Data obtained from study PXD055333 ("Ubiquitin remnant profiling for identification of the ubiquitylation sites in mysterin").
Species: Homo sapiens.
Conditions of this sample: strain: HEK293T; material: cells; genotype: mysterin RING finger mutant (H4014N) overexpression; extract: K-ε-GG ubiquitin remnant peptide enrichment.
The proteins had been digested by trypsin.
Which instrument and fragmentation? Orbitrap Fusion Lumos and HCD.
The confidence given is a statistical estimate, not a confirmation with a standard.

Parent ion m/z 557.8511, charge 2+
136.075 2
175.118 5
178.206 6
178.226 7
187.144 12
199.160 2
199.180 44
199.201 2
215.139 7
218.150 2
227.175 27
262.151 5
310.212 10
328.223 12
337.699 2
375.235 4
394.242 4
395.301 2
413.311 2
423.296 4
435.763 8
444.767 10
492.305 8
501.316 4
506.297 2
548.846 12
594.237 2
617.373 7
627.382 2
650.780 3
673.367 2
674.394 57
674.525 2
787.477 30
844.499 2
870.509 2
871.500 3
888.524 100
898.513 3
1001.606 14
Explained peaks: 888.524 [y7], 674.394 [y5], 199.180 [a2], 787.477 [y6], 227.175 [b2], 1001.606 [y8], 187.144 [internal LT-28], 328.223 [b3], 548.846 [parent-18^2], 444.767 [y7^2], 310.212 [b3-18], 435.763 [y7-18^2], 492.305 [y8-18^2], 617.373 [y4], 215.139 [internal LT], 262.151 [y2], 175.118 [y1], 375.235 [y3], 394.242 [y6^2], 423.296 [b4-18], 871.500 [y7-17], 870.509 [y7-18], 337.699 [y5^2]
Interpretation: ILTLGK[+114.0429]LSR
Probability correct: 99%
Competing matches: none close
Mods: a diglycine remnant of ubiquitin on K6; Chemical formula: C49H91N15O14; Precursor error: +0.6 ppm; Bond coverage: 8 of 8; Species: Homo sapiens; Stretches of unproven order: none